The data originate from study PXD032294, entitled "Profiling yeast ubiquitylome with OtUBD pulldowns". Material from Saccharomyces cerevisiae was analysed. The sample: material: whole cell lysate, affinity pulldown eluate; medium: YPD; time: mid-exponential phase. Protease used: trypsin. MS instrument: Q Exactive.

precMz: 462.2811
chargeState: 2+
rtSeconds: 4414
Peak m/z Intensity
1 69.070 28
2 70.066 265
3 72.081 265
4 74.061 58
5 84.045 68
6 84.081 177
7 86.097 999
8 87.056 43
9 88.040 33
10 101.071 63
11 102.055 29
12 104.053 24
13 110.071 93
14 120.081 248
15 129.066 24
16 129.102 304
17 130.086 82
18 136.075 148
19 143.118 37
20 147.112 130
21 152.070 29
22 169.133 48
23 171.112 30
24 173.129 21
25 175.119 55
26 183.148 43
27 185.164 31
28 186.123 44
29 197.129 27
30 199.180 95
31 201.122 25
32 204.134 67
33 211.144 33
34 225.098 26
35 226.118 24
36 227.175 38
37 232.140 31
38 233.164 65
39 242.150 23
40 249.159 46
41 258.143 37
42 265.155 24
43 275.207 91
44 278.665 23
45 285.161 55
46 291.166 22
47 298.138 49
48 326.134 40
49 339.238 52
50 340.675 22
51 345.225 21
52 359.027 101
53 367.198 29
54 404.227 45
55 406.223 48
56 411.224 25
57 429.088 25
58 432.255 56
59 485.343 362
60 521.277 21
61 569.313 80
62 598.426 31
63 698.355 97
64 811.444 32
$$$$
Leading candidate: [Gln->pyro-Glu]-QDVIPLKK (fairly high)
Chemical formula: C43H74N10O12; Calculated monoisotopic mass: 922.5488 Da; Error: -1.2 ppm; Intensity explained: 58%; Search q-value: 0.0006; Protein match: Dehydrodolichyl diphosphate synthase complex subunit NUS1 (NUS1, Q12063); Residues: 144-151; Observed mass: 922.548 Da; Order taken from the database: Q1-V3, P5-L6
Fragment annotation: 70.066 = immonium P | 72.081 = immonium V | 84.045 = a1 | 84.081 = immonium K-NH3 | 86.097 = immonium L/I | 88.040 = immonium D | 101.071 = immonium Q | 129.102 = y1-H2O | 130.086 = y1-NH3 | 147.112 = y1 | 183.148 = internal-IP-CO | 211.144 = internal-IP | 275.207 = y2 | 298.138 = a3 | 326.134 = b3 | 339.238 = internal-PLK | 485.343 = y4 | 598.426 = y5